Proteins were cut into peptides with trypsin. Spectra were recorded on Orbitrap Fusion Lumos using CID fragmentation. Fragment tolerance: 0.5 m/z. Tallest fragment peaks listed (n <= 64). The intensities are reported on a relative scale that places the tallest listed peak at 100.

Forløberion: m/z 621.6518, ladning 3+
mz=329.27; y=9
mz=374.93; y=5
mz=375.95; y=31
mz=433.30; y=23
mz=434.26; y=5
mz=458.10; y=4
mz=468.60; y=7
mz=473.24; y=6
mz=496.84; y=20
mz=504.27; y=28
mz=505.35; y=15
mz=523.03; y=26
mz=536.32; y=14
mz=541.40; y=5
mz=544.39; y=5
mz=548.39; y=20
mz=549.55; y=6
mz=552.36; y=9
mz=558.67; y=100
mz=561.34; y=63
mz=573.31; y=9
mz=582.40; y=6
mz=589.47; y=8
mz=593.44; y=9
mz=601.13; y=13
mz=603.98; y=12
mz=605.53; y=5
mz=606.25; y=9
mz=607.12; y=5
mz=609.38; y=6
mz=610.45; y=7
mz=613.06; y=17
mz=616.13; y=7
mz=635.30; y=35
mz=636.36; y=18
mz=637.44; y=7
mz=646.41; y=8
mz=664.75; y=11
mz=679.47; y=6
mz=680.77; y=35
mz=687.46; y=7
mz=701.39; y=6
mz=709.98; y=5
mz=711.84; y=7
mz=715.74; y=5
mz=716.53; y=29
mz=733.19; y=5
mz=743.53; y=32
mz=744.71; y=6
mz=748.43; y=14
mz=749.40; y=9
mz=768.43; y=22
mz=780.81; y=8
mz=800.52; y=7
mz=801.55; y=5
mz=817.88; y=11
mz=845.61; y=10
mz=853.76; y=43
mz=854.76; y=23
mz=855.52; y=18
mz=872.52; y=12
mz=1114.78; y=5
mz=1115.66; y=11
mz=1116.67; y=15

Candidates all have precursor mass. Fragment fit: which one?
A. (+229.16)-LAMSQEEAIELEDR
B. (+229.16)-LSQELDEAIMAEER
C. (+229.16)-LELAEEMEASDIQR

B fits best. Matched b and y fragment ions: 3 for A, 9 for B and 1 for C.

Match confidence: confident, 99%
Peak annotations:
y6^2+: 374.93
y3: 433.30
y3 13C: 434.26
y4: 504.27
b7^2+: 523.03
b3-NH3: 541.40
b8^2+: 558.67
y5: 635.30
y5 13C: 636.36
b10^2+: 680.77
b4: 687.46
y6: 748.43
y6 13C: 749.40
b5: 800.52
b8: 1115.66